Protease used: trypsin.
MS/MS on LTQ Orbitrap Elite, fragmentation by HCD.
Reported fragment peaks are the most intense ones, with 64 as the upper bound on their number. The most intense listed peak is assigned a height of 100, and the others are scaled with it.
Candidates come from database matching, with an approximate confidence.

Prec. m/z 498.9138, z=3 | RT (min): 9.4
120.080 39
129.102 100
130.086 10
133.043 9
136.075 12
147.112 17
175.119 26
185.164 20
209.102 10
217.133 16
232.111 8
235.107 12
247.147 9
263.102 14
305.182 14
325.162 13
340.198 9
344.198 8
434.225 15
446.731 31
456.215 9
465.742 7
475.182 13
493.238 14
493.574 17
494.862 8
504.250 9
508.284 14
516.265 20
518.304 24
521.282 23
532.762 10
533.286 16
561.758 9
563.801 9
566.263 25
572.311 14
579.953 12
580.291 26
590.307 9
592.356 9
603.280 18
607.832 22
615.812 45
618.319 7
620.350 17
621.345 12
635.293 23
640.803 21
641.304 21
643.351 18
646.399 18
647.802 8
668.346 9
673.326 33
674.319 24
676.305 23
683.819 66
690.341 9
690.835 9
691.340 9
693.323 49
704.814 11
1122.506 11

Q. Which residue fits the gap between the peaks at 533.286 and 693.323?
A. The observed gap, 160.037, agrees with the residue mass of cysteine (C) with carbamidomethylation, 160.031.

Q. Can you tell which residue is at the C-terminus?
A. It is lysine (K).

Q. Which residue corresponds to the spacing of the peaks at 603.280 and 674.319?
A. The gap equals 71.039 and corresponds to alanine (A), which has a residue mass of 71.037.

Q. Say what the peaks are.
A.
147.112,y1
305.182,y3
434.225,y4
533.286,y5
693.323,y6
446.731,y8^2
504.250,y9^2
1122.506,y10
561.758,y10^2
635.293,y11^2
683.819,y12^2
456.215,y12^3
603.280,b5
674.319,b6
129.102,y1-H2O
130.086,y1-NH3
209.102,y4-NH3^2
516.265,y5-NH3
676.305,y6-NH3
493.238,parent-NH3^3
475.182,PFDD internal
120.080,imm F
133.043,imm C(cam)
493.574,parent-NH3^3 iso1

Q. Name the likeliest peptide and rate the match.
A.
- KPFDDAKC[Carbamidomethyl]VESAK (99%)